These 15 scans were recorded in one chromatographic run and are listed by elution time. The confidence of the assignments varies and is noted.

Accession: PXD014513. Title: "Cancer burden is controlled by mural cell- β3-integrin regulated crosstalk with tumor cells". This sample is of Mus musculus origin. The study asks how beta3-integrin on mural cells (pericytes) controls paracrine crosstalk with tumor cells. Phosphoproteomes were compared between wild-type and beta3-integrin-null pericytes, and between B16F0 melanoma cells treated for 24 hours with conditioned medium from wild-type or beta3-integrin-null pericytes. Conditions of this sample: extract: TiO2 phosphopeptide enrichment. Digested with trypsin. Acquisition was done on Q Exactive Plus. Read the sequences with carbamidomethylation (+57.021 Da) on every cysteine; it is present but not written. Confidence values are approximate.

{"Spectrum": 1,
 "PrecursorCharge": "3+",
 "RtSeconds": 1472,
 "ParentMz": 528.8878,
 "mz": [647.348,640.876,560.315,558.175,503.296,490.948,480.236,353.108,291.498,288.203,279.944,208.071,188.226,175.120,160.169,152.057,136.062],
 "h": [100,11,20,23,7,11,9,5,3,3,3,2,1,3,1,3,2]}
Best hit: SHS[Phospho]PSM[Oxidation]SQSGSQLR
Probability: 0.60
Runners-up: S[Phospho]HSPSM[Oxidation]SQSGSQLR (confidence 0.15); SHSPS[Phospho]M[Oxidation]SQSGSQLR (confidence 0.10); SHSPSM[Oxidation]S[Phospho]QSGSQLR (confidence 0.05)
Positional isomers that this scan does not fully resolve.
Observed mass: 1583.642 Da
What each peak is (top candidate): 647.348 = y6, 558.175 = b5-H2O, 560.315 = y5, 503.296 = y4, 353.108 = b6-H2O²⁺, 288.203 = y2, 175.120 = y1

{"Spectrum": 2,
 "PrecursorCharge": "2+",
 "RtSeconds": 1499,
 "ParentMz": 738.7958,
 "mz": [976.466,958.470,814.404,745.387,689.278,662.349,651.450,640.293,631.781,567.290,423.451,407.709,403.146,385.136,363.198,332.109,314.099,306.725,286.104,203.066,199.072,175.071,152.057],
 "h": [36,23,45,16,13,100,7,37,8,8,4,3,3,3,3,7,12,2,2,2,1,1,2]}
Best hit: DSEAGSST[Phospho]PTTSTR
Probability: 0.80
Runners-up: DSEAGS[Phospho]STPTTSTR (confidence 0.05)
Positional isomers that this scan does not fully resolve.
Observed mass: 1475.577 Da
What each peak is (top candidate): 662.349 = y6, 976.466 = y10-H3PO4, 745.387 = y7-H3PO4, 314.099 = b3-H2O, 332.109 = b3, 403.146 = b4, 385.136 = b4-H2O, 363.198 = y3, 203.066 = b2, 175.071 = a2

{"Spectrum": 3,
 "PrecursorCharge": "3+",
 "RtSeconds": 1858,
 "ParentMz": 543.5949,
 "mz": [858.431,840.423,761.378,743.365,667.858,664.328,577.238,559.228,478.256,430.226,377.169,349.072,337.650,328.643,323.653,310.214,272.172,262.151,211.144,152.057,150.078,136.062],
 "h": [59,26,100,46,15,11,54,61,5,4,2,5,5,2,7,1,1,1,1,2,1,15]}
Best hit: KPS[Phospho]PSPPPPTATESR
Probability: 0.70
Runners-up: KPSPS[Phospho]PPPPTATESR (confidence 0.20)
Positional isomers that this scan does not fully resolve.
Observed mass: 1627.763 Da
What each peak is (top candidate): 761.378 = y7, 559.228 = b5-H2O, 858.431 = y8, 577.238 = b5, 743.365 = y7-H2O, 840.423 = y8-H2O, 664.328 = y6, 337.650 = b6²⁺, 328.643 = b6-H2O²⁺, 377.169 = b7-H2O²⁺, 262.151 = y2

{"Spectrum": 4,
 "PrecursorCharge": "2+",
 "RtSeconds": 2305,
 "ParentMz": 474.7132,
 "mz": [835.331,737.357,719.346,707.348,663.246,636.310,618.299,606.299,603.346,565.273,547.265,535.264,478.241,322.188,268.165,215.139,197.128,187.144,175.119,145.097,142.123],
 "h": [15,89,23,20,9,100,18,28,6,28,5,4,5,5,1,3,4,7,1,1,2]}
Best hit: ITASSS[Phospho]FR
Probability: 0.45
Runners-up: ITASS[Phospho]SFR (confidence 0.40); ITAS[Phospho]SSFR (confidence 0.15)
Positional isomers that this scan does not fully resolve.
Observed mass: 947.412 Da
What each peak is (top candidate): 636.310 = y6-H3PO4, 737.357 = y7-H3PO4, 565.273 = y5-H3PO4, 835.331 = y7, 663.246 = y5, 187.144 = a2, 478.241 = y4-H3PO4, 322.188 = y2, 197.128 = b2-H2O, 215.139 = b2, 175.119 = y1, 268.165 = b3-H2O

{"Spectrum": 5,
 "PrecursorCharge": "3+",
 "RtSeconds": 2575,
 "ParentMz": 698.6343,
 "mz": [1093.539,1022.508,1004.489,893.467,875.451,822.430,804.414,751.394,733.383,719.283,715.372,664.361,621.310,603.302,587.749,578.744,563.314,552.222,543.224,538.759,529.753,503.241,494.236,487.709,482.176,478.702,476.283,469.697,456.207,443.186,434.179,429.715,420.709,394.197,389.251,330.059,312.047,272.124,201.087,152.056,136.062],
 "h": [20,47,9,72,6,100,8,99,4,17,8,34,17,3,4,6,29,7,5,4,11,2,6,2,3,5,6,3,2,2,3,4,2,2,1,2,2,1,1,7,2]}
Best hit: GTS[Phospho]RPGT[Phospho]PSAEAASTSSTLR
Probability: 0.55
Runners-up: GT[Phospho]SRPGT[Phospho]PSAEAASTSSTLR (confidence 0.40)
Positional isomers that this scan does not fully resolve.
Observed mass: 2092.881 Da
What each peak is (top candidate): 822.430 = y8, 751.394 = y7, 893.467 = y9, 1022.508 = y10, 664.361 = y6, 563.314 = y5, 1093.539 = y11, 719.283 = b7-H3PO4, 804.414 = y8-H2O, 875.451 = y9-H2O, 476.283 = y4, 587.749 = b12-H3PO4²⁺, 733.383 = y7-H2O, 538.759 = y11-NH3²⁺, 482.176 = b4, 487.709 = b10-H3PO4²⁺, 456.207 = internal PSAEA, 503.241 = y10-NH3²⁺, 201.087 = internal AE, 389.251 = y3, 272.124 = internal AEA

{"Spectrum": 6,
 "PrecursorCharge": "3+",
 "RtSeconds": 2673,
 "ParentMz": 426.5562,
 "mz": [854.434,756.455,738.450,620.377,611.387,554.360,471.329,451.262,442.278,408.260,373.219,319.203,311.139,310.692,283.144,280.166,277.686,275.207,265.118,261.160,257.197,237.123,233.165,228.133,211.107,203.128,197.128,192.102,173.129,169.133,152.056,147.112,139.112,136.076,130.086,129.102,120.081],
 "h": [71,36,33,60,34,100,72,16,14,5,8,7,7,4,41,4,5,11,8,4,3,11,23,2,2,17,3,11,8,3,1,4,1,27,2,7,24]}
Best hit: IFYTTT[Phospho]PVKK
Probability: 0.98
Runners-up: nothing close
Observed mass: 1276.647 Da
Residues whose order the peaks leave open: I1-F2, T4-T6, P7-V8
What each peak is: 554.360 = y5-H3PO4, 471.329 = y4, 854.434 = y7, 283.144 = internal FY-CO, 756.455 = y7-H3PO4, 136.076 = Imm-Y, 120.081 = Imm-F, 233.165 = a2, 275.207 = y2, 237.123 = internal YT-CO, 265.118 = internal YT, 129.102 = y1-H2O, 311.139 = internal FY, 277.686 = y5-H3PO4²⁺, 261.160 = b2, 147.112 = y1, 169.133 = internal PV-CO, 257.197 = y2-H2O, 197.128 = internal PV, 130.086 = y1-NH3

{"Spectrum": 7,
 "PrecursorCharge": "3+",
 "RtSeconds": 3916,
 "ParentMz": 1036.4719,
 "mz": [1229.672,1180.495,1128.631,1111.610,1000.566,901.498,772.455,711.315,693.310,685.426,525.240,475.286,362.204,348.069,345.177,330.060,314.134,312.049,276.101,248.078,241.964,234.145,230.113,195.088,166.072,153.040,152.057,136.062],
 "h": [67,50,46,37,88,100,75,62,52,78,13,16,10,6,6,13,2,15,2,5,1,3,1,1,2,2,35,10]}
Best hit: GHTQTWPDTSS[Phospho]PEVM[Oxidation]QTQVESPLLQSK
Probability: 0.70
Runners-up: GHTQTWPDTS[Phospho]SPEVM[Oxidation]QTQVESPLLQSK (confidence 0.20); GHTQTWPDT[Phospho]SSPEVM[Oxidation]QTQVESPLLQSK (confidence 0.10)
Positional isomers that this scan does not fully resolve.
Observed mass: 3106.394 Da
What each peak is (top candidate): 901.498 = y8, 1000.566 = y9, 685.426 = y6, 772.455 = y7, 1229.672 = y11, 711.315 = b6, 693.310 = b6-H2O, 1180.495 = b11-H3PO4, 1128.631 = y10, 1111.610 = y10-NH3, 475.286 = y4, 525.240 = b5, 362.204 = y3, 345.177 = y3-NH3, 234.145 = y2, 314.134 = internal PDT, 276.101 = internal M[Oxidation]Q, 230.113 = internal TQ, 195.088 = b2

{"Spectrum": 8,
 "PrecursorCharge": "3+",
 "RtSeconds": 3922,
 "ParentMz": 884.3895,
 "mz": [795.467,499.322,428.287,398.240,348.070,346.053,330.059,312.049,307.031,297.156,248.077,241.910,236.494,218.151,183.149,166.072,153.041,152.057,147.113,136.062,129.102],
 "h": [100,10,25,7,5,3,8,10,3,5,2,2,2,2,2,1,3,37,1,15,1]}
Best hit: LASEDAALVDDDEES[Phospho]DTPAQAPLAK
Probability: 0.25
Runners-up: LASEDAALVDDDEESDT[Phospho]PAQAPLAK (confidence 0.20); LAS[Phospho]EDAALVDDDEESDTPAQAPLAK (confidence 0.15)
Positional isomers that this scan does not fully resolve.
Observed mass: 2650.147 Da
What each peak is (top candidate): 795.467 = y8, 428.287 = y4, 499.322 = y5, 398.240 = y8²⁺, 297.156 = internal PAQ, 218.151 = y2, 129.102 = y1-H2O, 147.113 = y1

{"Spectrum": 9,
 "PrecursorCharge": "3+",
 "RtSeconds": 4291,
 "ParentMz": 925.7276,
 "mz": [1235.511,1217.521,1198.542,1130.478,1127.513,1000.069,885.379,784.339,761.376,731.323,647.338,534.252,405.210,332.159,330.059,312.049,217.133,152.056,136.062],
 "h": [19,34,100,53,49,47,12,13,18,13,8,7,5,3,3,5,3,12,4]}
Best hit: TTGNSHWTLEAPFSSS[Phospho]CANLETER
Probability: 0.35
Runners-up: TTGNSHWTLEAPFSS[Phospho]SCANLETER (confidence 0.30); TTGNSHWTLEAPFS[Phospho]SSCANLETER (confidence 0.25)
Positional isomers that this scan does not fully resolve.
Observed mass: 2774.161 Da
What each peak is (top candidate): 1198.542 = b11, 1127.513 = b10, 761.376 = y6, 784.339 = b7, 885.379 = b8, 647.338 = y5, 534.252 = y4, 405.210 = y3, 332.159 = internal PFS

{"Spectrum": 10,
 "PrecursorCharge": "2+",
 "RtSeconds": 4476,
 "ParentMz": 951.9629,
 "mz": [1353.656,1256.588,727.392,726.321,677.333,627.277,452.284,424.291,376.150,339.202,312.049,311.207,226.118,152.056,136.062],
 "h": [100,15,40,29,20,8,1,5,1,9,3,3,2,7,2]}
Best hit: LPGALPPYAES[Phospho]PPCVVR
Probability: 0.90
Runners-up: nothing close
Observed mass: 1901.911 Da
Residues whose order the peaks leave open: L1-A4, P6-S11, P12-R17
What each peak is: 1353.656 = y12-H3PO4, 727.392 = y6, 726.321 = y12²⁺, 677.333 = y12-H3PO4²⁺, 1256.588 = y11-H3PO4, 339.202 = b4, 424.291 = a5, 311.207 = a4, 226.118 = internal PGA, 452.284 = b5

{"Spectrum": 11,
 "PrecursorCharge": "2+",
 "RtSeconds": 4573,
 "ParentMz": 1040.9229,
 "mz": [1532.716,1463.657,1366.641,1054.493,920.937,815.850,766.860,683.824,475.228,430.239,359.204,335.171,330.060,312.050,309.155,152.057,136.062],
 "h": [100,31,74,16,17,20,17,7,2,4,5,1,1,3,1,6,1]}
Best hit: TT[Phospho]PAPS[Phospho]PGSANESFFAPSR
Probability: 0.70
Runners-up: T[Phospho]TPAPS[Phospho]PGSANESFFAPSR (confidence 0.20)
Positional isomers that this scan does not fully resolve.
Observed mass: 2079.831 Da
What each peak is (top candidate): 1532.716 = y15-H3PO4, 1366.641 = y13, 815.850 = y15²⁺, 766.860 = y15-H3PO4²⁺, 1054.493 = y9, 683.824 = y13²⁺, 359.204 = y3, 430.239 = y4

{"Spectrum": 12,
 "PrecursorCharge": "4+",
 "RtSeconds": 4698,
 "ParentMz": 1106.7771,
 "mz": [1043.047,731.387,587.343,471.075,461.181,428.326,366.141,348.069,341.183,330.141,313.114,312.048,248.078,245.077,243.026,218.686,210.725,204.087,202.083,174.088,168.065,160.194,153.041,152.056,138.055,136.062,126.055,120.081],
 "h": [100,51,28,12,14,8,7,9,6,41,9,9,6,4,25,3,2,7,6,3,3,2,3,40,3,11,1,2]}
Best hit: NSQMLDEDDILSEMQKS[Phospho]PVVNLPDKTTGASQLQGSPEITK
Probability: 0.45
Runners-up: NSQMLDEDDILS[Phospho]EMQKSPVVNLPDKTTGASQLQGSPEITK (confidence 0.10)
Positional isomers that this scan does not fully resolve.
Observed mass: 4423.079 Da
What each peak is (top candidate): 1043.047 = y20²⁺, 731.387 = y7, 330.141 = b3, 587.343 = y5, 461.181 = b4, 313.114 = b3-NH3, 202.083 = b2, 341.183 = internal PDK, 245.077 = internal DE, 174.088 = a2

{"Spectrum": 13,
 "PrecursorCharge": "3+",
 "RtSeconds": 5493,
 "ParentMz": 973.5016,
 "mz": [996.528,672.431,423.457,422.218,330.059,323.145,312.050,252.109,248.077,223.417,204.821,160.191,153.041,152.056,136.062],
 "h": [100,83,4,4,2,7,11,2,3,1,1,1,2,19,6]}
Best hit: NHAVLTVNFPVTSLS[Phospho]QTDEIPTLTIK
Probability: 0.20
Runners-up: NHAVLTVNFPVTS[Phospho]LSQTDEIPTLTIK (confidence 0.20); NHAVLTVNFPVTSLSQT[Phospho]DEIPTLTIK (confidence 0.10); NHAVLTVNFPVT[Phospho]SLSQTDEIPTLTIK (confidence 0.10)
Positional isomers that this scan does not fully resolve.
Observed mass: 2917.483 Da
What each peak is (top candidate): 996.528 = b9, 672.431 = y6, 323.145 = b3, 422.218 = b4, 252.109 = b2

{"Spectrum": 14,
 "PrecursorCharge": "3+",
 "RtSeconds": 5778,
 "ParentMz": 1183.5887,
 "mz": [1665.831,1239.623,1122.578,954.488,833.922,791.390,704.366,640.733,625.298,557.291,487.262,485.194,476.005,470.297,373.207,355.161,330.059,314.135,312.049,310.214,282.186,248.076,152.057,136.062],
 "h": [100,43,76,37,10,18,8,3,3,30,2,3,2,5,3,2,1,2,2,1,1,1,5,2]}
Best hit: KILDPNSGEPAPVLSS[Phospho]PTPTDLSTFLSFPSPEK
Probability: 0.65
Runners-up: KILDPNSGEPAPVLS[Phospho]SPTPTDLSTFLSFPSPEK (confidence 0.15); KILDPNSGEPAPVLSSPT[Phospho]PTDLSTFLSFPSPEK (confidence 0.10)
Positional isomers that this scan does not fully resolve.
Observed mass: 3547.744 Da
What each peak is (top candidate): 1665.831 = y15, 1122.578 = b11, 1239.623 = y11, 954.488 = b9, 557.291 = y5, 791.390 = y7, 704.366 = y6, 470.297 = b4, 373.207 = y3, 314.135 = internal PTD, 355.161 = internal GEPA, 310.214 = internal PVL

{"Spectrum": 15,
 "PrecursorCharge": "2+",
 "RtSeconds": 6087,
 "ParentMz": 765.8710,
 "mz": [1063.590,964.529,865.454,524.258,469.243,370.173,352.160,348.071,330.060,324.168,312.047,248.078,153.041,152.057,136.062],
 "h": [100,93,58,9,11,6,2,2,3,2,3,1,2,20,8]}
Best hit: GSGS[Phospho]VVVDLLYWR
Probability: 0.55
Runners-up: GS[Phospho]GSVVVDLLYWR (confidence 0.35)
Positional isomers that this scan does not fully resolve.
Observed mass: 1529.727 Da
What each peak is (top candidate): 1063.590 = y8, 964.529 = y7, 865.454 = y6, 469.243 = b6-H3PO4, 524.258 = y3, 370.173 = b5-H3PO4